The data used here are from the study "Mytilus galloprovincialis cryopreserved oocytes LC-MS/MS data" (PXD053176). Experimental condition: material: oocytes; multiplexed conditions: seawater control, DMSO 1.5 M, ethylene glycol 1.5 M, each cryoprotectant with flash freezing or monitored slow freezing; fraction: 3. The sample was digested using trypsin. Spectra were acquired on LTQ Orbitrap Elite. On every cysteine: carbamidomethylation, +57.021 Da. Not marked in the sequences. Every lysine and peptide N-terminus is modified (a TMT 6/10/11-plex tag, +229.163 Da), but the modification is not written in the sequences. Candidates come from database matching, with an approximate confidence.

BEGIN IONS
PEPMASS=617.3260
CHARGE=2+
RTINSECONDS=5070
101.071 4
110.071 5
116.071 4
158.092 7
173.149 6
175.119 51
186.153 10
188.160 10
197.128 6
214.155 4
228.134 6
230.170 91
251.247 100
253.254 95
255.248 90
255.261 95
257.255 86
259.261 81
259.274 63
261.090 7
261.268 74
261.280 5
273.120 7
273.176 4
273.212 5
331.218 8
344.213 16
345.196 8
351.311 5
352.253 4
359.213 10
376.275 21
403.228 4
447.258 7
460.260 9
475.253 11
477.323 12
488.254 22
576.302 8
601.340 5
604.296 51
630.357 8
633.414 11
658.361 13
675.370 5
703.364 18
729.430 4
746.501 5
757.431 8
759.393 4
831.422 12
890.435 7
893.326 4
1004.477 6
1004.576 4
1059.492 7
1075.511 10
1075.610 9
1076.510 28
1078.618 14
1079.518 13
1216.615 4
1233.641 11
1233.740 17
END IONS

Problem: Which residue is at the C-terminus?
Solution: R, that is, arginine.

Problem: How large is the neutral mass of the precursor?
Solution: It comes to 1232.637 Da, via (m/z − 1.00728) × 2.

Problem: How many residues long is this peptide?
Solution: Number of residues: 8.

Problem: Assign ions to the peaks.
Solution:
y1 +R	175.119
y3 +ID	403.228
y5 +VQ	630.357
y6 +E	759.393
y7 +M	890.435
b1 +N	344.213
b2 +M	475.253
b3 +E	604.296
b4 +V	703.364
b5 +Q	831.422
y1-NH3	158.092
y2-NH3	273.120
a2	447.258
a3	576.302
a4	675.370
precursor	1233.641
Imm-Q	101.071
tag ion	230.170

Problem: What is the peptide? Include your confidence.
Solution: NMEVQIDR
How sure: almost certain

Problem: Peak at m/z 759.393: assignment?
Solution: m/z 759.393, ion y6, the last 6 residues (EVQIDR), charge 1+.